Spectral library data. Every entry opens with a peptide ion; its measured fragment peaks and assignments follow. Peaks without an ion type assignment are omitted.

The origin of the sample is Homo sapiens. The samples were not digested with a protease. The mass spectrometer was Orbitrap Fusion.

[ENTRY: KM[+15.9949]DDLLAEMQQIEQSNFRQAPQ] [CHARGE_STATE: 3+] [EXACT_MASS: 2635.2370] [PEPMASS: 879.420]
mz	height	Ion
147.076	16	y1
244.129	164	y2
599.326	21	y5
732.359	23	b6
746.391	14	y6
803.396	22	b7
860.434	19	y7
932.438	38	b8
947.467	40	y8
1063.480	13	b9
1075.527	32	y9
1204.565	49	y10
1317.647	20	y11
1432.678	21	b12
1689.779	18	b14
1890.850	11	b16
2037.914	32	b17
2194.019	31	b18
2322.079	57	b19
2329.112	18	b20-CH4SO
2365.116	24	a20
2376.080	19	b20-NH3
2393.116	772	b20
2636.238	999	precursor
P(correct): 0.99

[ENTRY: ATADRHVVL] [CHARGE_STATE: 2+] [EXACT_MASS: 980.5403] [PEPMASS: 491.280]
mz	height	Ion
110.071	13	H immonium
145.097	12	a2
173.092	13	b2
231.170	18	y2
482.270	12	precursor-H2O 2+
515.257	41	b5
624.323	24	a6
652.317	164	b6
723.389	81	a7
738.428	10	y6
751.385	142	b7
809.464	45	y7
822.459	22	a8
850.453	84	b8
910.514	17	y8
981.548	999	precursor
P(correct): 0.99

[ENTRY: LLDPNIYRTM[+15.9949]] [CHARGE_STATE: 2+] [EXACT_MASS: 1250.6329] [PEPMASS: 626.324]
mz	height	Ion
199.181	999	a2
227.176	532	b2
342.203	627	b3
423.203	168	y3
455.726	251	y7 2+
522.268	238	y4-CH4SO
586.266	775	y4
666.383	147	b6
699.349	198	y5
813.395	168	y6
846.446	509	y7-CH4SO
910.446	728	y7
1025.472	311	y8
P(correct): 0.99